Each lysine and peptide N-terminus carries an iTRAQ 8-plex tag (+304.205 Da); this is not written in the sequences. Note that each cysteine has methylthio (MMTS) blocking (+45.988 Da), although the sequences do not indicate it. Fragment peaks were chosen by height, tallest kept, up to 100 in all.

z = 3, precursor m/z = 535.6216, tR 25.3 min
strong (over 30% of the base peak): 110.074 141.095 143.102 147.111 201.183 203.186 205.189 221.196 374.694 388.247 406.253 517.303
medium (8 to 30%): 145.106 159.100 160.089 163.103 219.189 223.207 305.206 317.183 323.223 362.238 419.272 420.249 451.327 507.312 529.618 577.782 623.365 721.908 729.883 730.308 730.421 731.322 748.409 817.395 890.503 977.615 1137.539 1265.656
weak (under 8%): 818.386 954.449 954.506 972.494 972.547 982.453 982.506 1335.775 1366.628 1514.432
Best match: RGDDSFGDK
Est. probability: 0.90
PTMs: only the fixed ones
Molecular formula: C54[13C]14H109N19[15N]2O23
Calculated monoisotopic mass: 1603.8416 Da
Precursor mass error: +0.9 ppm
Matched intensity: 13%
Bonds covered: 4 of 8
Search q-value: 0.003
Protein match: Eukaryotic translation initiation factor 4B (EIF4B, P23588)
Matched peaks:
374.69  b4(2+)
623.37  y3
577.78  b8(2+)
317.18  b3(2+)
451.33  y1
817.40  b5-18
529.62  prec-18(3+)
818.39  b5-17
972.49  y6
982.51  b6

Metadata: Sample source (organism): Homo sapiens. Sample details: strain: Calu-3; material: cells. For digestion, trypsin was used. Which instrument? TripleTOF 5600.